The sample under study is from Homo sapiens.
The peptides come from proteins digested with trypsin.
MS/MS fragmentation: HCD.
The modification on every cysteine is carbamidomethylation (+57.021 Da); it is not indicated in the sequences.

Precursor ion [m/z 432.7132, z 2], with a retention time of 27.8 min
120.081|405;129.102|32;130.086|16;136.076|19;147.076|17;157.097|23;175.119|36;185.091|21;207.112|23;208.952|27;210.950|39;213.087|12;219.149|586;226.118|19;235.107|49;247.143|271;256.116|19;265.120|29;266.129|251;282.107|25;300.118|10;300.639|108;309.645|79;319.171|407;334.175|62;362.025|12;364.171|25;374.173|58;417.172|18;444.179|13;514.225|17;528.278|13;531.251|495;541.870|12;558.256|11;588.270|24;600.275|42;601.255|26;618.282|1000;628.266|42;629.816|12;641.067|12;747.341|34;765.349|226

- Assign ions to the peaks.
  175.119: y1 +R; 319.171: y3 +GS; 531.251: y5 +PD; 266.129: y5 2+; 618.282: y6 +S; 309.645: y6 2+; 765.349: y7 +F; 247.143: b2 +VF; 334.175: b3 +S; 417.172: y4-NH3; 514.225: y5-NH3; 600.275: y6-H2O; 601.255: y6-NH3; 300.639: y6-H2O 2+; 747.341: y7-H2O; 374.173: y7-H2O 2+; 219.149: a2; 157.097: internal SP-CO; 185.091: internal SP; 207.112: internal FS-CO; 213.087: internal PD; 235.107: internal FS; 282.107: internal SPD-H2O; 300.118: internal SPD; 120.081: imm. F

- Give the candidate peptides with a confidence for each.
  VFSPDGSR
Confidence: secure
Other possibilities: nothing close

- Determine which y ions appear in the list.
  y1, y3, y5, y6 and y7.